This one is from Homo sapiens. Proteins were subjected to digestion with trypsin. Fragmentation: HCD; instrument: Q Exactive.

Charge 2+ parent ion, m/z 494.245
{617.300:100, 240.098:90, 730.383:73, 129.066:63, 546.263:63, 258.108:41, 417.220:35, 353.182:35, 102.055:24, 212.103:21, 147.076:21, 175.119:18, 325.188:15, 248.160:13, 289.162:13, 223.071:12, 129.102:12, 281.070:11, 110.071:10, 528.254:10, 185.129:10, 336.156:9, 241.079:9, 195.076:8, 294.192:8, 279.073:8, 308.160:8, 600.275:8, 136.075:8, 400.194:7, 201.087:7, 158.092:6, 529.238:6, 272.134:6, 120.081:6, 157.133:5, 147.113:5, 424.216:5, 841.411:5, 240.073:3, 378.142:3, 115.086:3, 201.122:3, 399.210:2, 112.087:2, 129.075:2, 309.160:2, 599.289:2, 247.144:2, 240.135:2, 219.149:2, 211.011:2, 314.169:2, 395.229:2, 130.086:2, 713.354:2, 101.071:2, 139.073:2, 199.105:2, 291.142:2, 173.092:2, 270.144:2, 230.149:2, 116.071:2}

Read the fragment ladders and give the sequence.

The precursor at m/z 494.245 with charge 2+ has a neutral mass of 986.475 Da.

In the y series, reading runs from the C-terminus and begins at water plus a proton (19.018):
y1 175.119: +156.101 = R
y2 289.162: +114.043 = N
y3 417.220: +128.058 = Q
y4 546.263: +129.043 = E
y5 617.300: +71.037 = A
y6 730.383: +113.083 = L/I
Mass difference, last y ion to MH+: 257.10 = a gap that fits A + W, or C(+57.02) + P, or E + Q (order open)

So far the sequence reads [257.10 Da]LAEQNR, with masses in place of the unread parts. Leu and Ile weigh the same, so both are written L.

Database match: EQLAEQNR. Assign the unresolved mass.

EQ weighs 257.101, for the gap of 257.10.
Total: 986.478 Da calculated, 986.475 Da from the precursor.

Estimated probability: 99%
Marked peaks: 101.071 is Imm-Q; 102.055 is a1; 112.087 is Imm-R-NH3; 157.133 is int. LA-CO; 158.092 is y1-NH3; 173.092 is int. AE-CO; 175.119 is y1; 185.129 is int. LA; 201.087 is int. AE; 240.098 is b2-H2O; 241.079 is b2-NH3; 258.108 is b2; 272.134 is y2-NH3; 289.162 is y2; 314.169 is int. LAE; 353.182 is b3-H2O; 399.210 is y3-H2O; 400.194 is y3-NH3; 417.220 is y3; 424.216 is b4-H2O; 528.254 is y4-H2O; 529.238 is y4-NH3; 546.263 is y4; 599.289 is y5-H2O; 600.275 is y5-NH3; 617.300 is y5; 713.354 is y6-NH3; 730.383 is y6; 841.411 is y7-NH3